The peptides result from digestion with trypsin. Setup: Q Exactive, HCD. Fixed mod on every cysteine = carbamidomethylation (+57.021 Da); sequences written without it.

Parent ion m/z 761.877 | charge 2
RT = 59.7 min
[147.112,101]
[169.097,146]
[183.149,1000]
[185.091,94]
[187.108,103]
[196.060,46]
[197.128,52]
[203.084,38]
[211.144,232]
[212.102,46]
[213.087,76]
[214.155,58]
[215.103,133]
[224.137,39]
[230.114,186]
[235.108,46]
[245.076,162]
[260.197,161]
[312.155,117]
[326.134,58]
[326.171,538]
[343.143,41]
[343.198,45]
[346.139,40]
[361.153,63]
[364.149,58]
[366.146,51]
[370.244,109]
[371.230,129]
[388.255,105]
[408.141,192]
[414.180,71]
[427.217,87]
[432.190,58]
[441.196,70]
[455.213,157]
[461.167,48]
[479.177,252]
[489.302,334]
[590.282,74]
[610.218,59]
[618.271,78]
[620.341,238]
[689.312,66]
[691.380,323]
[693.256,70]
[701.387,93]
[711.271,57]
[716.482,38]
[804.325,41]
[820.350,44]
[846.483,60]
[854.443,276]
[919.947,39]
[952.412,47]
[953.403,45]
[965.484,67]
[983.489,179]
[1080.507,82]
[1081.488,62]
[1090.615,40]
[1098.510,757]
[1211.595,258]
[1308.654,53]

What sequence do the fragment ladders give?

Precursor m/z 761.877 at 2+ works out to 1521.739 Da neutral mass.

y ladder, starting at 19.018 for water plus a proton, read from the C-terminus:
y1 147.112: +128.094 = K
y2 260.197: +113.085 = L/I
y3 388.255: +128.058 = Q
y4 489.302: +101.047 = T
y5 620.341: +131.039 = M
y6 691.380: +71.039 = A
y7 854.443: +163.063 = Y
y8 983.489: +129.046 = E
y9 1098.510: +115.021 = D
y10 1211.595: +113.085 = L/I
y11 1308.654: +97.059 = P
MH+ - last y ion: 214.09 = a gap that fits D + V (order open)

b series (read from the N-terminus; start 1.007, a proton):
b2 215.103: +214.096 = a gap that fits D + V (order open)
b3 312.155: +97.052 = P

Reading, N- to C-terminus: [214.096 Da]PLDEYAMTQLK (unresolved stretches are given as masses). Read L as L or I.

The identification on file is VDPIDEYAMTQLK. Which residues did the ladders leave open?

- VD: calculated 214.095, observed 214.096
Total: 1521.738 Da calculated, 1521.739 Da from the precursor.

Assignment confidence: 99%
Matched peaks: 147.112 y1; 260.197 y2; 388.255 y3; 489.302 y4; 620.341 y5; 691.380 y6; 854.443 y7; 983.489 y8; 1098.510 y9; 1211.595 y10; 1308.654 y11; 215.103 b2; 312.155 b3; 370.244 y3-H2O; 371.230 y3-NH3; 1080.507 y9-H2O; 1081.488 y9-NH3; 187.108 a2; 183.149 internal PI-CO; 185.091 internal DP-CO; 203.084 internal AM; 211.144 internal PI; 212.102 internal TQ-H2O; 213.087 internal DP; 230.114 internal TQ; 235.108 internal YA; 245.076 internal DE; 326.171 internal DPI; 343.143 internal MTQ-H2O; 343.198 internal TQL; 346.139 internal EYA-H2O; 361.153 internal MTQ; 364.149 internal EYA; 366.146 internal YAM; 408.141 internal DEY; 432.190 internal AMTQ; 441.196 internal DPID; 455.213 internal PIDE; 479.177 internal DEYA; 689.312 internal PIDEYA